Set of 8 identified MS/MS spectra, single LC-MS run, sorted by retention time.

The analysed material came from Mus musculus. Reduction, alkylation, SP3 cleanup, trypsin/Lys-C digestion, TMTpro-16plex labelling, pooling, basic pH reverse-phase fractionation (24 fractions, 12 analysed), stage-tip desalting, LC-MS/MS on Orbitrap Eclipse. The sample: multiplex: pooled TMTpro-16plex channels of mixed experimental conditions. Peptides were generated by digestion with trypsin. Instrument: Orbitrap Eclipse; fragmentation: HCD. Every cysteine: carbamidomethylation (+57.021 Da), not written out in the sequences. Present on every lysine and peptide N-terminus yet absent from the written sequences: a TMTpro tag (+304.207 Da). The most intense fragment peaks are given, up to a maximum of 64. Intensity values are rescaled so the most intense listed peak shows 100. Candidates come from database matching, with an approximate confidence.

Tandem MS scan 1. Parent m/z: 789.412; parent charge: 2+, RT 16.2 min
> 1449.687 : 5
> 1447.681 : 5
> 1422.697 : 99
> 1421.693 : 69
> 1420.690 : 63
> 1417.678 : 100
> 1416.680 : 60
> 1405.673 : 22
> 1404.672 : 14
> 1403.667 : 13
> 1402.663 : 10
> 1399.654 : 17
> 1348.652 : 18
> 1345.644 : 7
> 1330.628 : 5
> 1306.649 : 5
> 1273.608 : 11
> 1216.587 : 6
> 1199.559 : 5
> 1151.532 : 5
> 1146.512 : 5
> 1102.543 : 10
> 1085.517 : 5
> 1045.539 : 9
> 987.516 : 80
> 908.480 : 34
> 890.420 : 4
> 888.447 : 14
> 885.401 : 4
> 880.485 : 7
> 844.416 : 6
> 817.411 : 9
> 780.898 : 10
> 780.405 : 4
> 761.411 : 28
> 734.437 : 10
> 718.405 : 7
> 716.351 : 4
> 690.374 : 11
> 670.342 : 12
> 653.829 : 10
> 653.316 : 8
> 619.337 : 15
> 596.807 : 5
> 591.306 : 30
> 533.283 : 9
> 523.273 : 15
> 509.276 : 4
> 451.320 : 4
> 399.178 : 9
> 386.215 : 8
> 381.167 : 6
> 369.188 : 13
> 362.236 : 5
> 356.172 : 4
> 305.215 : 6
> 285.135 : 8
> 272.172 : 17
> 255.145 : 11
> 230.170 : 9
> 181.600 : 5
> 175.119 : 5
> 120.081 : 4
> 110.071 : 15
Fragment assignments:
175.119,y1 +R
272.172,y2 +P
386.215,y3 +N
533.283,y4 +F
670.342,y5 +H
817.411,y6 +F
888.447,y7 +A
987.516,y8 +V
1102.543,y9 +D
1216.587,y10 +N
362.236,b1 +G
591.306,b3 +ND
690.374,b4 +V
761.411,b5 +A
908.480,b6 +F
1045.539,b7 +H
523.273,b7^2
596.807,b8^2 +F
1306.649,b9 +N
653.829,b9^2
255.145,y2-NH3
369.188,y3-NH3
653.316,y5-NH3
1085.517,y9-NH3
1199.559,y10-NH3
880.485,a6
780.405,precursor-H2O^2
780.898,precursor-NH3^2
356.172,internal-AFH
399.178,internal-HFN
110.071,imm(H)
120.081,imm(F)
305.215,tag ion
Ranking:
* GNDVAFHFNPR [0.99]
Protein match: Galectin-3 (Lgals3, P16110)
Organism: Mus musculus

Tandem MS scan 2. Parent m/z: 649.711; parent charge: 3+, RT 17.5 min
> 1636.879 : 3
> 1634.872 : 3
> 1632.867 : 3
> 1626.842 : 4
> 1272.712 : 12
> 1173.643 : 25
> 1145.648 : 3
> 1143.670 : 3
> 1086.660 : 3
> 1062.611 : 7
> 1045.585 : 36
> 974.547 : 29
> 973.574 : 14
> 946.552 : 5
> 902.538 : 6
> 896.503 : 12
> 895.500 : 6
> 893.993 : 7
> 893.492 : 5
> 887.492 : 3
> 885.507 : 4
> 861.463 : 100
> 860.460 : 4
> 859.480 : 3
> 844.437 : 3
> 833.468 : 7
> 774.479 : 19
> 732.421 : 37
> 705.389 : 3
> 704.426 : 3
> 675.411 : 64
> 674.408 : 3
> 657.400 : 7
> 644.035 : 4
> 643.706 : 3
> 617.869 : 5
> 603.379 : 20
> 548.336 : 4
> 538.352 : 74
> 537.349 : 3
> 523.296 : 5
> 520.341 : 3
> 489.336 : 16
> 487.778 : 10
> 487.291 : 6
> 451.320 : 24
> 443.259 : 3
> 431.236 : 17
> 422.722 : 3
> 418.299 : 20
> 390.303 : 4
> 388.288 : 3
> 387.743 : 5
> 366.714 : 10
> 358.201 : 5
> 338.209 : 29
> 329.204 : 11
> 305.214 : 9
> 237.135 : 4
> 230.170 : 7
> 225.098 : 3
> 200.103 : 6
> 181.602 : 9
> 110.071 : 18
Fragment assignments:
451.320,y1 +K
538.352,y2 +S
675.411,y3 +H
338.209,y3^2
774.479,y4 +V
387.743,y4^2
902.538,y5 +Q
973.574,y6 +A
487.291,y6^2
1086.660,y7 +I
418.299,b1 +L
489.336,b2 +A
603.379,b3 +N
732.421,b4 +E
861.463,b5 +E
974.547,b6 +I
1045.585,b7 +A
1173.643,b8 +Q
1272.712,b9 +V
705.389,b10^2 +H
520.341,y2-H2O
657.400,y3-H2O
329.204,y3-H2O^2
885.507,y5-NH3
443.259,y5-NH3^2
844.437,b5-NH3
390.303,a1
704.426,a4
833.468,a5
946.552,a6
1145.648,a8
643.706,precursor-H2O^3
644.035,precursor-NH3^3
200.103,internal-AQ
225.098,internal-HS
237.135,internal-VH
110.071,imm(H)
305.214,tag ion
Ranking:
* LANEEIAQVHSK [0.99]
Protein match: Transforming acidic coiled-coil-containing protein 3 (Tacc3, Q9JJ11)
Organism: Mus musculus

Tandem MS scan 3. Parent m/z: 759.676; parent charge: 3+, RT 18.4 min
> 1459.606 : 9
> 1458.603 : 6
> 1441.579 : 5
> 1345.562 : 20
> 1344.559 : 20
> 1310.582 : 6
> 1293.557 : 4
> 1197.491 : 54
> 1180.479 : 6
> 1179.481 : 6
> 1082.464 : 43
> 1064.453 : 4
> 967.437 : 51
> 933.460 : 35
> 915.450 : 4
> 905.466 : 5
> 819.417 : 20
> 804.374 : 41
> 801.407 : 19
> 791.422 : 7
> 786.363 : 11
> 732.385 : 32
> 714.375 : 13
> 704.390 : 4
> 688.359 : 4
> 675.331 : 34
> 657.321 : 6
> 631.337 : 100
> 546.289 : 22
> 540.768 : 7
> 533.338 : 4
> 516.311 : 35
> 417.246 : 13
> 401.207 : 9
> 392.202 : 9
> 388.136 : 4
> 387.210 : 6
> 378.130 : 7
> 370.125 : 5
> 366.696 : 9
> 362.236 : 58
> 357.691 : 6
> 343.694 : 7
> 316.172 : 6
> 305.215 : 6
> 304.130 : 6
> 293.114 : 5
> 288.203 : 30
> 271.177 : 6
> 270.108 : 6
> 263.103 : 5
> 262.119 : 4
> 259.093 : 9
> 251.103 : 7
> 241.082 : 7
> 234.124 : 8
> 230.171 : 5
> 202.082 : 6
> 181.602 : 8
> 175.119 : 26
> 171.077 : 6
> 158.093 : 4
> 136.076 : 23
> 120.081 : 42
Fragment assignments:
175.119,y1 +R
288.203,y2 +I
417.246,y3 +E
546.289,y4 +E
675.331,y5 +E
804.374,y6 +E
967.437,y7 +Y
1082.464,y8 +D
1197.491,y9 +D
1344.559,y10 +F
1458.603,y11 +N
362.236,b1 +G
516.311,b3 +PG
631.337,b4 +D
732.385,b5 +T
819.417,b6 +S
933.460,b7 +N
1310.582,b10 +FDD
158.093,y1-NH3
271.177,y2-NH3
657.321,y5-H2O
786.363,y6-H2O
1064.453,y8-H2O
1179.481,y9-H2O
1441.579,y11-NH3
714.375,b5-H2O
801.407,b6-H2O
915.450,b7-H2O
1293.557,b10-NH3
704.390,a5
791.422,a6
905.466,a7
202.082,internal-SN
234.124,internal-NF-CO
241.082,internal-EE-H2O
259.093,internal-EE
262.119,internal-NF
263.103,internal-FD
270.108,internal-PGD
293.114,internal-YE
370.125,internal-EEE-H2O
378.130,internal-FDD
388.136,internal-EEE
120.081,imm(F)
136.076,imm(Y)
305.215,tag ion
1180.479,y9-H2O+i
1345.562,y10+i
1459.606,y11+i
Ranking:
* GPGDTSNFDDYEEEEIR [0.99]
Protein match: cAMP-dependent protein kinase catalytic subunit alpha (Prkaca, P05132)
Organism: Mus musculus

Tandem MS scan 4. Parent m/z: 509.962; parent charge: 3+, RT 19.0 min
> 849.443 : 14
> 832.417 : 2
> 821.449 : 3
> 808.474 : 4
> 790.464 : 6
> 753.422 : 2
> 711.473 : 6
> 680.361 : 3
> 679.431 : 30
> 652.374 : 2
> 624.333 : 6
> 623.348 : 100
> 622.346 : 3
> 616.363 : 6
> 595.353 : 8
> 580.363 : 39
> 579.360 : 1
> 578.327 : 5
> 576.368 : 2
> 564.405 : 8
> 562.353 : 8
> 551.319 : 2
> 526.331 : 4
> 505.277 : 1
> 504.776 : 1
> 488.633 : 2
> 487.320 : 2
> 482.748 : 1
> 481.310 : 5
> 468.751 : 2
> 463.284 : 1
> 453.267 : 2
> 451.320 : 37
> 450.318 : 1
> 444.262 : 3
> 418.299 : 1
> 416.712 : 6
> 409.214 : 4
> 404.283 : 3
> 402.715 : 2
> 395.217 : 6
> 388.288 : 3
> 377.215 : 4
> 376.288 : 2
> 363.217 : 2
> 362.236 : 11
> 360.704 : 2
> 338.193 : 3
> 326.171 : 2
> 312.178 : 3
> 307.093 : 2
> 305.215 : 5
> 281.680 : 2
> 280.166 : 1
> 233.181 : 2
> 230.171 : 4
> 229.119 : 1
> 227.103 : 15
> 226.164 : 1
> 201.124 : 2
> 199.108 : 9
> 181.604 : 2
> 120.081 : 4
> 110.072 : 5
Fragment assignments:
451.320,y1 +K
226.164,y1^2
580.363,y2 +E
679.431,y3 +V
808.474,y4 +E
453.267,y5^2 +P
362.236,b1 +G
623.348,b3 +FN
849.443,b5 +PE
562.353,y2-H2O
281.680,y2-H2O^2
790.464,y4-H2O
444.262,y5-H2O^2
832.417,b5-NH3
481.310,a2
595.353,a3
821.449,a5
199.108,internal-PE-CO
201.124,internal-EV-CO
227.103,internal-PE
229.119,internal-EV
326.171,internal-PEV
120.081,imm(F)
305.215,tag ion
Ranking:
* GFNPEVEK [0.99]
Protein match: M-phase phosphoprotein 6 (Mphosph6, Q9D1Q1)
Organism: Mus musculus

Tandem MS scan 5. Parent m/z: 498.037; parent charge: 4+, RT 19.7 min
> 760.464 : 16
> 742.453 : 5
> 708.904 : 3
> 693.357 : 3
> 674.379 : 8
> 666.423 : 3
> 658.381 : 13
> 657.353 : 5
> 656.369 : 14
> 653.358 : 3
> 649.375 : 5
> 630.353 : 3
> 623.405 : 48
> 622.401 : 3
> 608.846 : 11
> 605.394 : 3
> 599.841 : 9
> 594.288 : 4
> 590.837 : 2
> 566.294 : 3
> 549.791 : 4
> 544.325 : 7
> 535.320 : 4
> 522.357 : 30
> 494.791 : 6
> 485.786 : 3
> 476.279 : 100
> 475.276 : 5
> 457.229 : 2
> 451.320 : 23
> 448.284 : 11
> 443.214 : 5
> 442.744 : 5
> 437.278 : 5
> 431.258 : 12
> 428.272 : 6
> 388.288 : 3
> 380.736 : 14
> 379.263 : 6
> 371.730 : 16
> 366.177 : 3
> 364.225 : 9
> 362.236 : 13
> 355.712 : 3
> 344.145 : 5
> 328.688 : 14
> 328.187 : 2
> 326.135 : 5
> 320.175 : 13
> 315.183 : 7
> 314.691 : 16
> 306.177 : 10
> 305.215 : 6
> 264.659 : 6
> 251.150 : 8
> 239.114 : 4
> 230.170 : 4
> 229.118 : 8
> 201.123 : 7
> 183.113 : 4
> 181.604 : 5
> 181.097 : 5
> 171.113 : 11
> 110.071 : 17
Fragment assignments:
451.320,y1 +K
522.357,y2 +A
623.405,y3 +T
760.464,y4 +H
380.736,y4^2
437.278,y5^2 +L
494.791,y6^2 +D
544.325,y7^2 +V
608.846,y8^2 +E
658.381,y9^2 +V
708.904,y10^2 +T
362.236,b1 +G
476.279,b2 +N
674.379,b4 +PT
605.394,y3-H2O
742.453,y4-H2O
371.730,y4-H2O^2
428.272,y5-H2O^2
485.786,y6-H2O^2
535.320,y7-H2O^2
599.841,y8-H2O^2
649.375,y9-H2O^2
656.369,b4-H2O
657.353,b4-NH3
448.284,a2
183.113,internal-TV-H2O
201.123,internal-TV
229.118,internal-VE
239.114,internal-HT
251.150,internal-LH
326.135,internal-EVD-H2O
328.187,internal-VEV
344.145,internal-EVD
366.177,internal-DLH
443.214,internal-VEVD
457.229,internal-EVDL
110.071,imm(H)
305.215,tag ion
Ranking:
* GNPTVEVDLHTAK [0.99]
Protein match: Beta-enolase (Eno3, P21550)
Organism: Mus musculus

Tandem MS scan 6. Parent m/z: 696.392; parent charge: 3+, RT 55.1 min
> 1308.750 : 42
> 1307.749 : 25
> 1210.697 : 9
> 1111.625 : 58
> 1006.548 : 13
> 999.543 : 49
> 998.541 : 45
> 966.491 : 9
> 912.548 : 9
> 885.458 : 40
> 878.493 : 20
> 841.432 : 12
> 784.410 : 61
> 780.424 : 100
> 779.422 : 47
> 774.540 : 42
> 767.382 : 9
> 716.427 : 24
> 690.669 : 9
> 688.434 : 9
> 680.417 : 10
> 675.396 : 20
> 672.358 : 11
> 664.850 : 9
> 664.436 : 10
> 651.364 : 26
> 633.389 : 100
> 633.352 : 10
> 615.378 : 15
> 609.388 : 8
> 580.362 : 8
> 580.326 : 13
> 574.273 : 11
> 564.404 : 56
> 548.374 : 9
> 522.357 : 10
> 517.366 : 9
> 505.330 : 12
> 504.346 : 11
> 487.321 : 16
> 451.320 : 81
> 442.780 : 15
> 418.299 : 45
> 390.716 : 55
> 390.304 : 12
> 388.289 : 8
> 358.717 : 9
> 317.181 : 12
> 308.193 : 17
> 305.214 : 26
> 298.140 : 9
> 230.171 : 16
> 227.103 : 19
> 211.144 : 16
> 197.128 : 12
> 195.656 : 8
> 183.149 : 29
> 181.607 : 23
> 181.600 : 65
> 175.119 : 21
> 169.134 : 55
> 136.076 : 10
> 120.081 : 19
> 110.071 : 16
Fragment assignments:
175.119,y1 +R
574.273,y4 +HFD
784.410,y6 +PL
885.458,y7 +T
998.541,y8 +L
1111.625,y9 +I
1210.697,y10 +V
1307.749,y11 +P
418.299,b1 +I
505.330,b2 +S
633.389,b3 +Q
780.424,b4 +M(ox)
767.382,y6-NH3
487.321,b2-H2O
615.378,b3-H2O
716.427,b4-CH4SO
912.548,b6-CH4SO
390.304,a1
110.071,imm(H)
120.081,imm(F)
305.214,tag ion
999.543,y8+i
Ranking:
* ISQM(ox)PVILTPLHFDR [0.99]
Protein match: GMP synthase [glutamine-hydrolyzing] (Gmps, Q3THK7)
Organism: Mus musculus

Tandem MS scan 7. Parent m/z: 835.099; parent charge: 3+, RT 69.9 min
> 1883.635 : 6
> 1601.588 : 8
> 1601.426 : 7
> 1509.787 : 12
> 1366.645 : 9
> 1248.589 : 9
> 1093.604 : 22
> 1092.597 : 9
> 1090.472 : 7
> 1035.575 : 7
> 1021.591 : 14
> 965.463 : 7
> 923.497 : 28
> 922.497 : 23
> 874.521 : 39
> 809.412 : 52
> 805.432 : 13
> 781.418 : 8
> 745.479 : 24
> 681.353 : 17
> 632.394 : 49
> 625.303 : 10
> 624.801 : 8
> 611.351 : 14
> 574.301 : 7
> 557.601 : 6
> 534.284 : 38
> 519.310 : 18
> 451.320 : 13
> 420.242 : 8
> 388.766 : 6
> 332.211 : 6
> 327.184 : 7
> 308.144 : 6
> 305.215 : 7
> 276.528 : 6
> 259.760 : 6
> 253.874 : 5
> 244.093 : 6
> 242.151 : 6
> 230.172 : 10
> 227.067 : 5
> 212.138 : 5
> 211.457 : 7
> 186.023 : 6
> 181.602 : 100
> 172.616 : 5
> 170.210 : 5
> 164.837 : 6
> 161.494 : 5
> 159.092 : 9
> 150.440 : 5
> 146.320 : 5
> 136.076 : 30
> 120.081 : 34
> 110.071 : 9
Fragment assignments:
451.320,y1 +K
611.351,y2 +C
805.432,y4 +GH
965.463,y5 +C
1248.589,y7 +PW
624.801,y7^2
420.242,b1 +D
519.310,b2 +V
632.394,b3 +L
745.479,b4 +I
874.521,b5 +E
1021.591,b6 +F
110.071,imm(H)
120.081,imm(F)
136.076,imm(Y)
159.092,imm(W)
305.215,tag ion
625.303,y7^2+i
Ranking:
* DVLIEFYAPWCGHCK [0.99]

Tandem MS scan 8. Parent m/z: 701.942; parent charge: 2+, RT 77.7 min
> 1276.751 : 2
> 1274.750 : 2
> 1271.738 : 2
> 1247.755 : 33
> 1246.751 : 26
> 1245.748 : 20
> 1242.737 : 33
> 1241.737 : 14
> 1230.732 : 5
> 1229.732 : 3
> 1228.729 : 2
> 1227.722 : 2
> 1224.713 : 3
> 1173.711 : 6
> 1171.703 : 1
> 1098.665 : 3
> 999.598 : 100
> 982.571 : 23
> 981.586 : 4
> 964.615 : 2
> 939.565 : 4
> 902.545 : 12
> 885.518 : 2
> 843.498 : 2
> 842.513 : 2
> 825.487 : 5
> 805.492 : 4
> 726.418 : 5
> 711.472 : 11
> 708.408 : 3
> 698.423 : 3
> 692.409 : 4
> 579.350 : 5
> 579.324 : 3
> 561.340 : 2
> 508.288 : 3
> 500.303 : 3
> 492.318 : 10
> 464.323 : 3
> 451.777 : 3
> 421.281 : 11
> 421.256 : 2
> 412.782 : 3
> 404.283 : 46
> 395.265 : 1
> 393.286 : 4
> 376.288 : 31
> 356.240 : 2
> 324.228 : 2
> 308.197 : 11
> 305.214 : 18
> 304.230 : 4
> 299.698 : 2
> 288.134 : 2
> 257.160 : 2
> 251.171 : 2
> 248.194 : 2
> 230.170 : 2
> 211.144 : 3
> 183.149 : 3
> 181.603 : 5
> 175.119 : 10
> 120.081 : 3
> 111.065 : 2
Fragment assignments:
175.119,y1 +R
421.256,y3 +FV
508.288,y4 +S
579.324,y5 +A
692.409,y6 +I
805.492,y7 +L
902.545,y8 +P
451.777,y8^2
999.598,y9 +P
500.303,y9^2
404.283,b1 +V
711.472,b4 +PPL
257.160,y2-NH3
885.518,y8-NH3
981.586,y9-H2O
982.571,y9-NH3
964.615,b7-H2O
376.288,a1
183.149,internal-PL-CO
211.144,internal-PL
308.197,internal-PPL
324.228,internal-PLI
395.265,internal-PLIA
421.281,internal-PPLI
492.318,internal-PPLIA
579.350,internal-PPLIAS
120.081,imm(F)
305.214,tag ion
Ranking:
* VPPLIASFVR [0.99]
Protein match: Glutathione S-transferase omega-1 (Gsto1, O09131)
Organism: Mus musculus